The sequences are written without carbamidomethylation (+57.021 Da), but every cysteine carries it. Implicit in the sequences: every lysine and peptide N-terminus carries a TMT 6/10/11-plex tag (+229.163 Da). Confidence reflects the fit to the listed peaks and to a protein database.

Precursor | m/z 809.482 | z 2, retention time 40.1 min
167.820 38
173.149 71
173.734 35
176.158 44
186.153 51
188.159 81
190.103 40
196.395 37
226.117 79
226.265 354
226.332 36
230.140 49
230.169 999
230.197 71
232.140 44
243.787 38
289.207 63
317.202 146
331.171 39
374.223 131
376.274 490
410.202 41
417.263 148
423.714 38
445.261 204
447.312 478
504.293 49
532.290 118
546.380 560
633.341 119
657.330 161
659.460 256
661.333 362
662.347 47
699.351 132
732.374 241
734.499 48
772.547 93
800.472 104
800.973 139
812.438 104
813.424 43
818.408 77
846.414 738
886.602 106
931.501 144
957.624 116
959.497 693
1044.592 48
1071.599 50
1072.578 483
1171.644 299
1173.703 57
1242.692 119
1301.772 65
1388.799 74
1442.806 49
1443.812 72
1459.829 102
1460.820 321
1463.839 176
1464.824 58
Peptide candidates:
* SGASEANLIVAK (99%)
Modifications: only the fixed ones
Formula: C65[13C]8H126N16[15N]2O22
Calculated mass: 1616.9503 Da
Intensity explained: 74%
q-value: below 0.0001
From protein: Proliferation marker protein Ki-67 (MKI67, P46013)
Neutral mass: 1616.949 Da
Stretches of unproven order: none
Fragment assignments: whole tag (230.169) | a1 (289.207) | b1 (317.202) | b2 (374.223) | y1 (376.274) | a3 (417.263) | b3 (445.261) | y2 (447.312) | a4 (504.293) | b4 (532.290) | y3 (546.380) | a5 (633.341) | y4 (659.460) | b5 (661.333) | b6 (732.374) | y5 (772.547) | p-H2O++ (800.472) | p-NH3++ (800.973) | b7 (846.414) | y6 (886.602) | a8 (931.501) | y7 (957.624) | b8 (959.497) | a9 (1044.592) | b9 (1072.578) | b10 (1171.644) | y9 (1173.703) | b11 (1242.692) | y11 (1301.772)

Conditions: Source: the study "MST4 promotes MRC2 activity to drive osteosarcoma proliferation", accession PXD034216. Sample source (organism): Homo sapiens. Sample details: strain: SaOS-2; material: osteosarcoma cells; tmt mix: MST4 overexpression and empty vector control, three replicates each. The proteins underwent trypsin digestion. The fragmentation method was HCD, and the measurements were made on Orbitrap Fusion.